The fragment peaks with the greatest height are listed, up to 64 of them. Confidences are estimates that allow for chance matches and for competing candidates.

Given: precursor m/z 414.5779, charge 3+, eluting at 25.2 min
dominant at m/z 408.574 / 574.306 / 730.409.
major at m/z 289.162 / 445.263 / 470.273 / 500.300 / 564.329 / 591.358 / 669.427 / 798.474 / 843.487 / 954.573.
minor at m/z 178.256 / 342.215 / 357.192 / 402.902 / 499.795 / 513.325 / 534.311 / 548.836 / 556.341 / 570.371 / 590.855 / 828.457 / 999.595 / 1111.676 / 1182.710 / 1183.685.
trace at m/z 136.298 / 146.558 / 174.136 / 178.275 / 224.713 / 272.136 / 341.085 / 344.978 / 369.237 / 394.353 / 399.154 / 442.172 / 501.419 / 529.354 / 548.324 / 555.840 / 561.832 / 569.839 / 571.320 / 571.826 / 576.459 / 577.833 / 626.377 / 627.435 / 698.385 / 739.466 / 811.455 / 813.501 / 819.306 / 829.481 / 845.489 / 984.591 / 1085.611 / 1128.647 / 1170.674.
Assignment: DRRERLRQL (0.99)
PTMs: none | Molecular formula: C50H92N22O15 | Calculated monoisotopic mass: 1240.7113 Da | Explained intensity: 58% | Cleavages seen: 8 of 8 | Organism: Homo sapiens | Observed mass: 1240.712 Da | Order not fixed by the main ion series: none
Marked peaks:
ion	m/z
b2	272.136
c2	289.162
b5^2+	357.192
p-H2O^3+	408.574
c3	445.263
c7^2+	500.300
z4	513.325
z8^2+	555.840
z8^2+ M+1	556.341
c8^2+	564.329
c4	574.306
z5	669.427
c5	730.409
z6	798.474
c6	843.487
z7	954.573
c7	999.595
z8+H	1111.676

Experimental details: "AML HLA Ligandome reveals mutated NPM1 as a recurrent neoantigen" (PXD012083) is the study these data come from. The sample originates from Homo sapiens. The sample: clinical group: acute myeloid leukemia; extract: HLA-bound peptides (immunoprecipitation). Was there a digestion step? No, the peptides were measured without protease treatment. Which fragmentation method? EThcD.